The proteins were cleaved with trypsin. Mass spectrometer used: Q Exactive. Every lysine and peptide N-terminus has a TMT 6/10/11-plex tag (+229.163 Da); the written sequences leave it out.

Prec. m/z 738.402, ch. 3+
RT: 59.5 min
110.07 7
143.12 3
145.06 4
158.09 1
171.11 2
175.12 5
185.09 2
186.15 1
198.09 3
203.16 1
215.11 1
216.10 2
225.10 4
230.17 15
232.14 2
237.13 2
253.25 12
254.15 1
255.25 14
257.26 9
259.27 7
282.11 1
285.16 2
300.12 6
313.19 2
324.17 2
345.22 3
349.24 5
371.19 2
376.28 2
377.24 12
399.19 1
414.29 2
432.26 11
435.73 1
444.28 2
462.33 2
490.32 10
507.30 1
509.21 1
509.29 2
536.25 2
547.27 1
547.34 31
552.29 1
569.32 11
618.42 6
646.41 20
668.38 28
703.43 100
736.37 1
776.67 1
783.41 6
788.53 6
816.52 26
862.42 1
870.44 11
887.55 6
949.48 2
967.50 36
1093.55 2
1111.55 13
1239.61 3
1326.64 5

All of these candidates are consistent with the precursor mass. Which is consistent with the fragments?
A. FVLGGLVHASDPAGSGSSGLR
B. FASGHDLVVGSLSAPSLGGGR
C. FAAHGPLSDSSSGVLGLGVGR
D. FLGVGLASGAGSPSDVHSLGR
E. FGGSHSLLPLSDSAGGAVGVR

Best fit: D
b and y ions matched in the spectrum: 7 for A, 3 for B, 3 for C, 21 for D and 2 for E.

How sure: very high, 99%
Peak assignments: 175.12 y_1+, 232.14 y_2+, 345.22 y_3+, 432.26 y_4+, 569.32 y_5+, 285.16 y_5++, 668.38 y_6+, 783.41 y_7+, 870.44 y_8+, 435.73 y_8++, 967.50 y_9+, 1111.55 y_11+, 1239.61 y_13+, 1326.64 y_14+, 377.24 b_1+, 490.32 b_2+, 547.34 b_3+, 646.41 b_4+, 703.43 b_5+, 816.52 b_6+, 887.55 b_7+, 158.09 y_1-NH3+, 215.11 y_2-NH3+, 552.29 y_5-NH3+, 949.48 y_9-H2O+, 1093.55 y_11-H2O+, 547.27 y_11-H2O++, 349.24 a_1+, 462.33 a_2+, 618.42 a_4+, 788.53 a_6+, 143.12 int. LG-CO, 145.06 int. SG, 171.11 int. LG, 185.09 int. SP, 198.09 int. ASG-H2O, 216.10 int. ASG, 225.10 int. HS, 237.13 int. VH, 282.11 int. PSD-H2O, 300.12 int. PSD, 324.17 int. VHS, 399.19 int. PSDV, 536.25 int. PSDVH, 110.07 Imm-H, 230.17 tag ion